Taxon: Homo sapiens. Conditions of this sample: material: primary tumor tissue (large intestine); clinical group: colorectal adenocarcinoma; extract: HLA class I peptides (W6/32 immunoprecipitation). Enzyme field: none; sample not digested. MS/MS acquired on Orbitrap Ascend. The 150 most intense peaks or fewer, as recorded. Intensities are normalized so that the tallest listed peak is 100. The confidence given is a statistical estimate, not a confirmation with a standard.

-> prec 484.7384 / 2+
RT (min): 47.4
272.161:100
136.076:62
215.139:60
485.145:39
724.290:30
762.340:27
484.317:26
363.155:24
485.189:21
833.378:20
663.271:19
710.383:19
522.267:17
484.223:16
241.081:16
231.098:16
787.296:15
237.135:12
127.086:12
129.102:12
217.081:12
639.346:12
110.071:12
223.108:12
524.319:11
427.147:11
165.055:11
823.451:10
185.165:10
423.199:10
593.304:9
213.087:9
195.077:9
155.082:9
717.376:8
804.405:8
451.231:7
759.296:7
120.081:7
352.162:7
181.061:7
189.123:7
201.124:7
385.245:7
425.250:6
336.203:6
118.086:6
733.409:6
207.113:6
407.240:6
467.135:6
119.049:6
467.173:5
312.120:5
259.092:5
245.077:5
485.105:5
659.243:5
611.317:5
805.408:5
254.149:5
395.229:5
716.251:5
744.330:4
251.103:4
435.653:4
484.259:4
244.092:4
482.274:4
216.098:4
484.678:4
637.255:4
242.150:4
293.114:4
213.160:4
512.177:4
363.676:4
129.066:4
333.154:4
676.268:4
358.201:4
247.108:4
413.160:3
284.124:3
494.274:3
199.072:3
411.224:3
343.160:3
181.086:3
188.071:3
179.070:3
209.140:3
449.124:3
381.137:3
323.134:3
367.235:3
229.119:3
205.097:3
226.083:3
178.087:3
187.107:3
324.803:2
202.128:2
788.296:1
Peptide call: EEADVHVAV
Assignment confidence: 99%
Modified residues: none | Mass error: +1.2 ppm | Explained intensity: 22% | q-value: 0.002 | Protein's organism: Homo sapiens | Measured neutral mass: 967.462 Da
Ion assignments: 110.07 is imm(H); 118.09 is y1; 189.12 is y2; 231.10 is a2; 241.08 is b2-H2O; 259.09 is b2; 312.12 is b3-H2O; 336.20 is VHV internal; 352.16 is DVH internal; 407.24 is y4-H2O; 423.20 is ADVH internal; 425.25 is y4; 427.15 is b4-H2O; 451.23 is DVHV internal; 524.32 is y5; 639.35 is y6; 663.27 is b6-H2O; 710.38 is y7; 762.34 is b7-H2O; 833.38 is b8-H2O